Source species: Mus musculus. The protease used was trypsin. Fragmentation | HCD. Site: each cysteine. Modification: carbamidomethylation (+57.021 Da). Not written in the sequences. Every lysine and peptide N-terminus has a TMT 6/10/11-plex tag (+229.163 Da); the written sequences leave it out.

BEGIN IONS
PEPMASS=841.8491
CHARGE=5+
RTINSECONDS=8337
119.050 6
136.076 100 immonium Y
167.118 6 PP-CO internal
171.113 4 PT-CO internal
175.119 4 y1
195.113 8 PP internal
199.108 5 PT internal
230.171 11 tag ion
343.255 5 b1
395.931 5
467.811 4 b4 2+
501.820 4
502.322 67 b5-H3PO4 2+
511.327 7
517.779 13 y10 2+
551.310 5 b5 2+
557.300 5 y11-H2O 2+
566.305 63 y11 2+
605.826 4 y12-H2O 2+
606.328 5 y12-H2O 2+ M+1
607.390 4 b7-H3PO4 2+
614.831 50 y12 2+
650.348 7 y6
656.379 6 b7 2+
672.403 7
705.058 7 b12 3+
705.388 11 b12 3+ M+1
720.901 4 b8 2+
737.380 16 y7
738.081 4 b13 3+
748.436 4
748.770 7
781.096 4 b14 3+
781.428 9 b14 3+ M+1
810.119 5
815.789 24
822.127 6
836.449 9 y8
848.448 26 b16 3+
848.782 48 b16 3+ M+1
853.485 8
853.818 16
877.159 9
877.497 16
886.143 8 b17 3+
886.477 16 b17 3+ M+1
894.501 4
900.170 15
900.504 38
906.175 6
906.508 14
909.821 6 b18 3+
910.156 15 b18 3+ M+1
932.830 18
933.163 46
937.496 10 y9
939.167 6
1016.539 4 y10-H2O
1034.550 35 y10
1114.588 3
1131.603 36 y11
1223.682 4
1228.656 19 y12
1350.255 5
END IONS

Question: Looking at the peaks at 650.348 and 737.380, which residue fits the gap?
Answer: Peak-to-peak difference 87.032; matches serine (S), residue mass 87.032.

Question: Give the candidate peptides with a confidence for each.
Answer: ISKFS[Phospho]PIEEAKDVESDLASYPPPTVSSSLTSR [0.95]

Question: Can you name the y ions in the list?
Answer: y1, y6, y7, y8, y9, y10, y11 and y12.

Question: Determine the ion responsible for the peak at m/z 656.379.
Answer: For m/z 656.379, the assignment is b7 2+: the first 7 residues (ISKFSPI), charge 2+.

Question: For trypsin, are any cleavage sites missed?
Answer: Count: 2. Location: after K3 and K11.

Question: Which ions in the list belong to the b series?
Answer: b1, b4, b5, b7, b8, b12, b13, b14, b16, b17 and b18.